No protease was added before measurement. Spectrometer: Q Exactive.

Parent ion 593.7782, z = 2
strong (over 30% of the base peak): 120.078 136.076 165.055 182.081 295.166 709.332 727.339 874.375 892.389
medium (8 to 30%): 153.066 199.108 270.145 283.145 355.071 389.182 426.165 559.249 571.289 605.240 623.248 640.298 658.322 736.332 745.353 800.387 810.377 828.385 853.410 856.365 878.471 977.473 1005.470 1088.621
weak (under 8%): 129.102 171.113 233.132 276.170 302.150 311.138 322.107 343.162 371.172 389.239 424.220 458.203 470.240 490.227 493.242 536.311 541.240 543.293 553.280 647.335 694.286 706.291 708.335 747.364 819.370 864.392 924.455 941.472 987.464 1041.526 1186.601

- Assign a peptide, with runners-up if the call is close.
  TPAPGFSSM(ox)LY
Est. probability: 0.98

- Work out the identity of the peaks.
  727.339 = b8-H2O, 892.389 = b9, 874.375 = b9-H2O, 182.081 = y1, 136.076 = imm Y, 295.166 = y2, 745.353 = b8, 853.410 = y8-CH4SO, 658.322 = b7, 571.289 = b6, 1005.470 = b10, 828.385 = b9-CH4SO, 199.108 = b2, 270.145 = b3, 389.182 = internal PGFS, 623.248 = internal PGFSSM(ox), 977.473 = a10, 424.220 = b5, 941.472 = b10-CH4SO, 470.240 = internal PAPGF, 864.392 = a9, 987.464 = b10-H2O, 171.113 = a2, 553.280 = b6-H2O, 322.107 = internal SSM(ox), 302.150 = internal PGF, 543.293 = a6

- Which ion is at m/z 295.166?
  The signal at m/z 295.166 is annotated y2: the last 2 residues (LY), charge 1+.

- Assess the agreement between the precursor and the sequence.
  Error in ppm: +3.6 (calculated m/z 593.7761).